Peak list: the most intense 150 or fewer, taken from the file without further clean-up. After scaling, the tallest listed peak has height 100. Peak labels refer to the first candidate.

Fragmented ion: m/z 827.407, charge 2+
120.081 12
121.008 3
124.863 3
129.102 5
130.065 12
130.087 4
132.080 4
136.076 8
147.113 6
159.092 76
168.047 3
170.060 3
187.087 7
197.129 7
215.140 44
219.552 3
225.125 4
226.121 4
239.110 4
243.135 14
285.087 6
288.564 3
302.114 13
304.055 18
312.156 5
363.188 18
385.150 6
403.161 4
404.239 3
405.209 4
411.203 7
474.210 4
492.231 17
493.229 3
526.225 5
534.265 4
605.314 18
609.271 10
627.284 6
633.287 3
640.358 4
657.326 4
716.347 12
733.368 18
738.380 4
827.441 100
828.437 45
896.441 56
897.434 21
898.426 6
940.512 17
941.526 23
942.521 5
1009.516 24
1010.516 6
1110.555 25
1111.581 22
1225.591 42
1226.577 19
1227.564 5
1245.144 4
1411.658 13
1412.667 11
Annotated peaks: y1 +K 147.113; y3 +TD 363.188; y4 +E 492.231; y5 +L 605.314; y6 +Q 733.368; y7 +Y 896.441; y8 +L 1009.516; y9 +T 1110.555; y10 +D 1225.591; y11 +W 1411.658; b2 +EL 243.135; y1-H2O 129.102; y1-NH3 130.087; y4-H2O 474.210; y6-NH3 716.347; b2-H2O 225.125; b3-H2O 411.203; b4-H2O 526.225; b5-H2O 627.284; a2 215.140; internal WD 302.114; internal WDT-H2O 385.150; internal WDT 403.161; internal DTLY 493.229; imm Y 136.076; imm W 159.092; y8 isotope 1010.516; y11 isotope 1412.667
Best match: ELWDTLYQLETDK, probability 99%
Modified residues: none
Matched intensity: 54%
Backbone bonds with an ion: 10 of 12
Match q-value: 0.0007
Source protein: Troponin T, fast skeletal muscle (Tnnt3, Q9QZ47)
Protein positions: 216-228
Observed mass: 1652.799 Da
Order taken from the database: E1-L2, T11-D12

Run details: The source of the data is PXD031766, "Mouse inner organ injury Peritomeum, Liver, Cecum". Organism of origin: Mus musculus. Sample conditions: strain: C57BL/6J; genotype: wild type; material: peritoneum; site: original labeled patch; treatment: surface matrix labeling with NHS-biotin and distant injury; time: 24 hours post injury; extract: streptavidin pulldown of biotin-labeled matrix. Enzyme used for proteolysis: trypsin. The mass spectrometer used was Q Exactive HF, with HCD as the fragmentation method.